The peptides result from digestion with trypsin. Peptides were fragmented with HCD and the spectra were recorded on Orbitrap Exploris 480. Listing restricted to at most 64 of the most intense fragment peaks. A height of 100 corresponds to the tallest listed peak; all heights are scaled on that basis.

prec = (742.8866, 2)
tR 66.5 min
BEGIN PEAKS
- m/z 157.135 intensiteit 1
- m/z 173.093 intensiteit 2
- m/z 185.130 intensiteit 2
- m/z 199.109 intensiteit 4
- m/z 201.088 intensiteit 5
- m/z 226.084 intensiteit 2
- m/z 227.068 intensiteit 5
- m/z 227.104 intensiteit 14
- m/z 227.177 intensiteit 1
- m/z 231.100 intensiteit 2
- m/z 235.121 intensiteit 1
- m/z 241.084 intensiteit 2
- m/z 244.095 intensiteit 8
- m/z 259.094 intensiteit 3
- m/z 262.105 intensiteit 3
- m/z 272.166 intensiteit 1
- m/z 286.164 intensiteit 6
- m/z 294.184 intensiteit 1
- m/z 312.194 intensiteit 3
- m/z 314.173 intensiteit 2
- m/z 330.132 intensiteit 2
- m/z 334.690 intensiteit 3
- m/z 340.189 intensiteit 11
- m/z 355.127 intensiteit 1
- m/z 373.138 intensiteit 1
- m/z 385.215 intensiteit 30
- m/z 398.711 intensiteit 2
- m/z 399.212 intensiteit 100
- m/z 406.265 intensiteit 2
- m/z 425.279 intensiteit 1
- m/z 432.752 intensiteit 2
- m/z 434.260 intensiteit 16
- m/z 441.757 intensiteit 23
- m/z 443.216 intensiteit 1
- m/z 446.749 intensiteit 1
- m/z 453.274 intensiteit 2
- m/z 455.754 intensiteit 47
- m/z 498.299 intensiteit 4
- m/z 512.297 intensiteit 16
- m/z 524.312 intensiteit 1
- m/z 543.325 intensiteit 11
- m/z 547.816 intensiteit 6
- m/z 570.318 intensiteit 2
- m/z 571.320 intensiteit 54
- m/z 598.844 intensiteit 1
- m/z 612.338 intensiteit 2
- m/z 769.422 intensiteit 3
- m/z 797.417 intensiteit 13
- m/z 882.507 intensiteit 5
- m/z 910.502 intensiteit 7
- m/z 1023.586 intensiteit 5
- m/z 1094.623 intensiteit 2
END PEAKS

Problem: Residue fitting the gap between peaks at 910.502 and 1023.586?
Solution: A gap of 113.084 fits leucine or isoleucine (L/I), residue mass 113.084.

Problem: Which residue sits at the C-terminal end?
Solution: Asparagine, symbol N.

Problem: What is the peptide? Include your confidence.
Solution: (tmtpro)-EHPEILAEEN (99%)

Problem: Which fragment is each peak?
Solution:
157.135 → int(LA-CO)
173.093 → int(AE-CO)
185.130 → int(LA)
199.109 → int(PE-CO)
201.088 → int(AE)
227.104 → int(PE)
227.177 → int(IL)
231.100 → int(EE-CO)
235.121 → int(HP)
241.084 → int(EE-H2O)
244.095 → y2-H2O
259.094 → int(EE)
262.105 → y2
314.173 → int(LAE)
330.132 → int(AEE)
340.189 → int(PEI)
373.138 → y3-H2O
406.265 → a1
434.260 → b1
443.216 → int(LAEE)
446.749 → b5-H2O++
453.274 → int(PEIL)
455.754 → b5++
512.297 → b6++
524.312 → int(PEILA)
543.325 → a2
547.816 → b7++
571.320 → b2
612.338 → b8++
769.422 → a4
797.417 → b4
882.507 → a5
910.502 → b5
1023.586 → b6
1094.623 → b7

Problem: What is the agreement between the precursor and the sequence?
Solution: We calculate m/z 742.8812, so the error is +7.2 ppm.

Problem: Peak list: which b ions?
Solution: b1, b2, b4, b5, b6, b7 and b8.

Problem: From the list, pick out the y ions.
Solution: y2.